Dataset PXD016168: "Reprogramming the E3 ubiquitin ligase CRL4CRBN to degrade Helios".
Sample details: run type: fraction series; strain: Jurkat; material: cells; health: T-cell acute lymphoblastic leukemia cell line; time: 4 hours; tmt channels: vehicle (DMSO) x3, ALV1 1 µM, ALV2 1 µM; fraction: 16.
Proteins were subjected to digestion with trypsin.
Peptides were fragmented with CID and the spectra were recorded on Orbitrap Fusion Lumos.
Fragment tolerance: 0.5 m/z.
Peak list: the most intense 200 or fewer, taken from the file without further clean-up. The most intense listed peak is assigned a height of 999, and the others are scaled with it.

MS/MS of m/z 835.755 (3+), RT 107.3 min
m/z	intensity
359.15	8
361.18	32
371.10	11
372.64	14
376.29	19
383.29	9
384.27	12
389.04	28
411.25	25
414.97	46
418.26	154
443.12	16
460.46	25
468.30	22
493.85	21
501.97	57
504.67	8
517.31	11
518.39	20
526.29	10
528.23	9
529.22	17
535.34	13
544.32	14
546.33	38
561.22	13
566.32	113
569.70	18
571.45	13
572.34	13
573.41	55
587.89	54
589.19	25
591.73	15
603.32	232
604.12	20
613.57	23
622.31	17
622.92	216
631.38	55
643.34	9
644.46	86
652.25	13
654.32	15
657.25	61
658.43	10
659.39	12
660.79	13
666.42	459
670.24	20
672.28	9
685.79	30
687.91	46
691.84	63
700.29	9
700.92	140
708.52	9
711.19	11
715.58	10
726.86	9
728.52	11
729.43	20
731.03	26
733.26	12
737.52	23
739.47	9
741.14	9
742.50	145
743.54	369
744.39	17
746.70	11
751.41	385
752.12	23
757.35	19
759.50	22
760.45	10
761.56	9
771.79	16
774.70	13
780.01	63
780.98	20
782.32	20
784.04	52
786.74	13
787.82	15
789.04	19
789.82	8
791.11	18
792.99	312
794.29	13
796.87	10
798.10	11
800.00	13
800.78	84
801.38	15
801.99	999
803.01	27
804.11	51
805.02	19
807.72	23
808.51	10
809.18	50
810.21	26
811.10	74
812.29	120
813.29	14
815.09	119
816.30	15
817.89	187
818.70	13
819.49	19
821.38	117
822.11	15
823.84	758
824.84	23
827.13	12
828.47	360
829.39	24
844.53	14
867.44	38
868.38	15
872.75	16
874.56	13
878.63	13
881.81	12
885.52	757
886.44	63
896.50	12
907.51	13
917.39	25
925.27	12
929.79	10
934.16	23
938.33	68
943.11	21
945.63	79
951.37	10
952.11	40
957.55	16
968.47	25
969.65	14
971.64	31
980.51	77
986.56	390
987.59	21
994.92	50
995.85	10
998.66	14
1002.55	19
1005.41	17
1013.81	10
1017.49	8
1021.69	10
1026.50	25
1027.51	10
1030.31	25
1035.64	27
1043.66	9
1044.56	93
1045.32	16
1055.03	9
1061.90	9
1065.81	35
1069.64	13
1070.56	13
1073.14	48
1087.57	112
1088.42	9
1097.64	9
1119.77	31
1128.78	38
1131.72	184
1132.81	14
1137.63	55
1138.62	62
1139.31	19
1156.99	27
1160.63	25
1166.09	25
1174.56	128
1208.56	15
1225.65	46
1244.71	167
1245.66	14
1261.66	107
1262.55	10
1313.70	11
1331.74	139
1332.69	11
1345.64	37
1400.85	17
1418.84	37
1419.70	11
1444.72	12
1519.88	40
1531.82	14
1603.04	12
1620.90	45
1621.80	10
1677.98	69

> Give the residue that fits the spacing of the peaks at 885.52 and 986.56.
The match is threonine (T): gap 101.04, residue mass 101.05.

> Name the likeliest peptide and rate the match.
(+229.16)-MVLAVSDGELSSTTGPQGQGEGR
Match probability: 0.99
Could also be: none found

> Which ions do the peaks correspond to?
y_4 418.26
b_2 460.46
y_5 546.33
b_9^2+ 566.32
b_3 573.41
y_12^2+ 587.89
y_6 603.32
y_13^2+ 631.38
b_4 644.46
b_11^2+ 666.42
y_14^2+ 687.91
b_12-H2O^2+ 700.92
b_5 743.54
b_5 isotope 744.39
b_13-H2O^2+ 751.41
b_14-H2O^2+ 801.99
b_14^2+ 811.10
y_8 828.47
y_9-H2O 867.44
y_9-H2O isotope 868.38
y_9 885.52
y_9 isotope 886.44
b_7 945.63
b_17^2+ 952.11
y_10-H2O 968.47
y_10-H2O isotope 969.65
b_18^2+ 980.51
y_10 986.56
y_10 isotope 987.59
b_19^2+ 1044.56
y_11 1087.57
y_11 isotope 1088.42
b_9 1131.72
b_9 isotope 1132.81
b_21^2+ 1137.63
b_22^2+ 1166.09
y_12 1174.56
b_10 1244.71
b_10 isotope 1245.66
y_13 1261.66
y_13 isotope 1262.55
b_11 1331.74
b_11 isotope 1332.69
b_12 1418.84
b_12 isotope 1419.70
b_13 1519.88
b_14 1620.90
b_14 isotope 1621.80
b_15 1677.98

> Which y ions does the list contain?
y4, y5, y6, y8, y9, y10, y11, y12, y13 and y14.

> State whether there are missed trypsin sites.
Zero missed sites.